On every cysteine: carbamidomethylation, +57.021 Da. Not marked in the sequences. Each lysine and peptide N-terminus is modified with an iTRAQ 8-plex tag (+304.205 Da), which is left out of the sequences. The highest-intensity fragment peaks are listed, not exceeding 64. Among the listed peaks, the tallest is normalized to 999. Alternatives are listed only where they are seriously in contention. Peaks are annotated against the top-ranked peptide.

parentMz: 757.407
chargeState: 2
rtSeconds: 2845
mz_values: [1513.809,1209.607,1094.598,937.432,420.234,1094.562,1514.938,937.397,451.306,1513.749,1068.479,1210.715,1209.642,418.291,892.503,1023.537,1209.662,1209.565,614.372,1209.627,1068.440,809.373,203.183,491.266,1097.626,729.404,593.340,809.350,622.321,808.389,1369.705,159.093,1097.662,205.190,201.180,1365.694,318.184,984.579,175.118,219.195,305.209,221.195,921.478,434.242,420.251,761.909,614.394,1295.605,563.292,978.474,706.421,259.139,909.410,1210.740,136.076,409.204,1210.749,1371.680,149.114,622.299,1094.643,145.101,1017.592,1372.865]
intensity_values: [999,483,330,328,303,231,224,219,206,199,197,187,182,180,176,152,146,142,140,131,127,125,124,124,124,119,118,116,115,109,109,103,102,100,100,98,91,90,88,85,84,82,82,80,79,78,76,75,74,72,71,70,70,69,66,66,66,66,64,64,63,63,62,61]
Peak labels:
159.093 → W immonium
175.118 → y1
259.139 → y2-17
305.209 → tag ion
420.234 → b1
593.340 → y5
622.321 → b3
706.421 → y6
808.389 → b4
892.503 → y7
921.478 → b5
1023.537 → y8
1513.809 → p
Plausible peptides:
1) DAMWIGFITR | very high, 99%
Mods: only the fixed ones; Elemental formula: C63[13C]7H108N17[15N]O17S; Bonds covered: 6 of 9; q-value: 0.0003; Measured neutral mass: 1512.799 Da; Order not shown by the fragments: G6-T9

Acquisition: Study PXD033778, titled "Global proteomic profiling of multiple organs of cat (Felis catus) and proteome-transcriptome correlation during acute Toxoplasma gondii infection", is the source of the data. Derived from Felis catus. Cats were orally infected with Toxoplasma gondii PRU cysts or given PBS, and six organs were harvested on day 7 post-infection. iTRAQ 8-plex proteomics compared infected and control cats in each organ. Sample details: time: 7 days post-infection. Digested with trypsin. Spectrometer: TripleTOF 5600.